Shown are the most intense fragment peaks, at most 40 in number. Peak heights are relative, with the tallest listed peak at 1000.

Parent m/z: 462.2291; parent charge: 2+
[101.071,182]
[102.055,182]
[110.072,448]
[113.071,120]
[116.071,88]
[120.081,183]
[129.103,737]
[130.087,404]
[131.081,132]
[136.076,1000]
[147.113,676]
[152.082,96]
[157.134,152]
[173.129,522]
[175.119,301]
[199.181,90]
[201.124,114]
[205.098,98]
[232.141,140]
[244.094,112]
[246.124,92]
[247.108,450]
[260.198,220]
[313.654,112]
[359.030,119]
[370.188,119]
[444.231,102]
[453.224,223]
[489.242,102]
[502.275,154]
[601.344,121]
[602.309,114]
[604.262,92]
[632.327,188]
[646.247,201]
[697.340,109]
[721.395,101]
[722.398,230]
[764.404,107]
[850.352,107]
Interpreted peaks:
ion	m/z
y1 +K	147.113
y2 +I	260.198
y5 +NEE	632.327
y1-H2O	129.103
y1-NH3	130.087
b5-H2O	646.247
a1	101.071
parent-H2O++	453.224
immonium E	102.055
immonium Y	136.076
Rank 1: QYNEEIK
Confidence in the match: strong, 95%
Modifications: none
Chemical formula: C40H62N10O15
Calculated monoisotopic mass: 922.4396 Da
Precursor error: +4.4 ppm
Backbone bonds with an ion: 3 of 6
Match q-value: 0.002
Precursor neutral mass: 922.444 Da

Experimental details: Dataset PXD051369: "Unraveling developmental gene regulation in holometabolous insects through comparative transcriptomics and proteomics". The sample is from Bombyx mori. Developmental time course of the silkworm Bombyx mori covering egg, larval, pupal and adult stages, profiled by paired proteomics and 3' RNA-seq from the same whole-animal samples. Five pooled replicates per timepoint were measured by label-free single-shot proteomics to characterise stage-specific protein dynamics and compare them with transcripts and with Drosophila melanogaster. The sample: material: whole animal; time: pupa, day 3 post-pupation; stage: pupa. Proteolysis: trypsin. The mass spectrometer used was Orbitrap Exploris 480, with HCD as the fragmentation method.